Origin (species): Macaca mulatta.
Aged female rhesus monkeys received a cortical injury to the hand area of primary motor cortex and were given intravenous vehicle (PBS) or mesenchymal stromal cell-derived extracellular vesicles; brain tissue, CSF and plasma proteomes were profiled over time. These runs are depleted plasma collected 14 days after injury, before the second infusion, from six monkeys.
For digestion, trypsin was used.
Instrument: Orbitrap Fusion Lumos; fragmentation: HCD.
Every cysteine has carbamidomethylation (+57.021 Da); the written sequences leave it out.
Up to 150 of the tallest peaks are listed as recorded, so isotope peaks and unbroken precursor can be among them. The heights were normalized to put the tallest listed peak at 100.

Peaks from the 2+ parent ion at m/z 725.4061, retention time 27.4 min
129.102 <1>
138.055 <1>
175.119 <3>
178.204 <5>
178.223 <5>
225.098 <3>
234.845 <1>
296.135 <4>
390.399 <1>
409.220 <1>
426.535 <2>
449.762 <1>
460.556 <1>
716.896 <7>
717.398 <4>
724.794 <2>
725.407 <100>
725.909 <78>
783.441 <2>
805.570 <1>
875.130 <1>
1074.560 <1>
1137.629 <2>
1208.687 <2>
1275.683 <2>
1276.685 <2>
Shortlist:
* SHALQLNNRQIR, 0.90
Mods: none; Calculated mass: 1448.7960 Da; Precursor error: +1.1 ppm; Intensity explained: 88%; Cleavages seen: 4 of 11; Residues whose order the peaks leave open: S1-H2, Q5-I11
Matched peaks: 725.407: precursor++, 725.909: precursor++ M+1, 716.896: precursor-NH3++, 296.135: b3, 717.398: precursor-NH3++ M+1, 225.098: b2, 175.119: y1, 1208.687: y10-NH3, 1275.683: b11, 1276.685: b11 M+1, 409.220: b4